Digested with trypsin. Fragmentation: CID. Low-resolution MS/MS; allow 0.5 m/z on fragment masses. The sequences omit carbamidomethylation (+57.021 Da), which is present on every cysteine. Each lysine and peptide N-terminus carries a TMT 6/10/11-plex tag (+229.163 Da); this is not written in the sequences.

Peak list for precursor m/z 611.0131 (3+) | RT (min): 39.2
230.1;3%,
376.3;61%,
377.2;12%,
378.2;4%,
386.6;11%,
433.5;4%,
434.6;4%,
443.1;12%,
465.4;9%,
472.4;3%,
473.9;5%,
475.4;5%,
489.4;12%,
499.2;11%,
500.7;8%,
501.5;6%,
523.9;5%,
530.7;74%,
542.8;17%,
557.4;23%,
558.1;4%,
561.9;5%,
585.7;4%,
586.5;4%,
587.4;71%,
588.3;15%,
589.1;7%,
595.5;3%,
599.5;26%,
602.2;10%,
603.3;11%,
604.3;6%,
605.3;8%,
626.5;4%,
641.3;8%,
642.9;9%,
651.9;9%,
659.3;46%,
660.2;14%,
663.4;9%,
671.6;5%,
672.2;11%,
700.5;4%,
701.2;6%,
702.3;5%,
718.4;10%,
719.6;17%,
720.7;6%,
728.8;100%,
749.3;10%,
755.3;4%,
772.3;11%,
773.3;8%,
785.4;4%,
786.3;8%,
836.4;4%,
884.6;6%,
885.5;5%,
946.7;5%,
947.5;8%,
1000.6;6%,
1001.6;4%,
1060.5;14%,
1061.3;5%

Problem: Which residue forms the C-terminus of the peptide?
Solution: Lysine [K].

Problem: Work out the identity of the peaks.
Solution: 376.3 [y1], 377.2 [y1 iso1], 386.6 [b6²⁺], 443.1 [b7²⁺], 473.9 [y6²⁺], 489.4 [y2], 500.7 [b8²⁺], 530.7 [y7²⁺], 557.4 [b9²⁺], 603.3 [y3], 672.2 [b11²⁺], 700.5 [y4-H2O], 718.4 [y4], 719.6 [b12-H2O²⁺], 728.8 [b12²⁺], 772.3 [b6], 1000.6 [b8], 1001.6 [b8 iso1]

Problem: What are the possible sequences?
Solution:
1. AASEPSLDLDNLK (near certain, 99%)

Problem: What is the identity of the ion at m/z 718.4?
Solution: Assignment for m/z 718.4: y4, i.e. the last 4 residues (DNLK), charge 1+.